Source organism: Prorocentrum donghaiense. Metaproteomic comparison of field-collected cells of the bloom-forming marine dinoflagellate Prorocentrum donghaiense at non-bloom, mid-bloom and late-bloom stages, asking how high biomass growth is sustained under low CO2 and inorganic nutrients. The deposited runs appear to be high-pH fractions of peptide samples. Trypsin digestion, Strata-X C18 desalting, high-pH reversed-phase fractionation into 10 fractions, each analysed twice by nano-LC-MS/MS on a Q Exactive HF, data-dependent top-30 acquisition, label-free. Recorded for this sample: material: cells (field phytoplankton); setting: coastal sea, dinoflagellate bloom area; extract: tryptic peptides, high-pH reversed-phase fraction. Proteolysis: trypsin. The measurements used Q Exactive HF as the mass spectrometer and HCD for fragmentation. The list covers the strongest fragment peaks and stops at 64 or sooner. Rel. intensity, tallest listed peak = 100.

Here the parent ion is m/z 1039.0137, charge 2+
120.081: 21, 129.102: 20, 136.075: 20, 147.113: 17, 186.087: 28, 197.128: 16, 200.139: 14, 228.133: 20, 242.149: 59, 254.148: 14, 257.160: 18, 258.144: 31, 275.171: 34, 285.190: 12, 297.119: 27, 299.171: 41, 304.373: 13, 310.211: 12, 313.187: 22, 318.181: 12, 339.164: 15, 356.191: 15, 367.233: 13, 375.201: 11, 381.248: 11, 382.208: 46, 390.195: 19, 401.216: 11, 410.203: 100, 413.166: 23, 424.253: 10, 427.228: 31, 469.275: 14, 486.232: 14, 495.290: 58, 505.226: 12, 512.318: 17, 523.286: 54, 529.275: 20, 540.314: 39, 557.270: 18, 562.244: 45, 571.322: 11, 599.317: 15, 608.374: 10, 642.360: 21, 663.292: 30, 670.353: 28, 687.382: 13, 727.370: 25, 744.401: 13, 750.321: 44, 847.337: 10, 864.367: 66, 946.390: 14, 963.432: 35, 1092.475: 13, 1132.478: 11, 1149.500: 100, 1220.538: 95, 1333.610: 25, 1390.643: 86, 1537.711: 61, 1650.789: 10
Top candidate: AGIANLFGLAGEVNSTGDDQK
Probability: 99%
Modifications: none; Precursor error: +0.2 ppm; Intensity explained: 76%; Cleavages seen: 18 of 20; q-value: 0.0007; From protein: Fructose-1,6-bisphosphatase, cytosolic (PCOR1329_LOCUS28817, A0ABN9SFS9); Order taken from the database: A1-I3
Marked peaks:
| m/z | ion |
|---|---|
| 1149.500 | y11+ |
| 410.203 | b5-NH3+ |
| 1220.538 | y12+ |
| 1390.643 | y14+ |
| 864.367 | y8+ |
| 1537.711 | y15+ |
| 242.149 | b3+ |
| 523.286 | b6-NH3+ |
| 562.244 | y5+ |
| 750.321 | y7+ |
| 299.171 | internal IAN |
| 540.314 | b6+ |
| 963.432 | y9+ |
| 275.171 | y2+ |
| 258.144 | y2-NH3+ |
| 427.228 | b5+ |
| 663.292 | y6+ |
| 670.353 | b7-NH3+ |
| 186.087 | internal AN |
| 727.370 | b8-NH3+ |
| 1333.610 | y13+ |
| 313.187 | b4+ |
| 120.081 | imm F |
| 228.133 | internal NL |
| 129.102 | y1-H2O+ |
| 390.195 | y3+ |
| 257.160 | y2-H2O+ |
| 512.318 | a6+ |
| 147.113 | y1+ |
| 356.191 | internal GIAN |
| 200.139 | internal NL-CO |
| 687.382 | b7+ |
| 1092.475 | y10+ |
| 744.401 | b8+ |
| 285.190 | a4+ |
| 505.226 | y4+ |
| 318.181 | internal LFG |
| 1132.478 | y11-NH3+ |
| 375.201 | internal NLF |
| 847.337 | y8-NH3+ |
| 1650.789 | y16+ |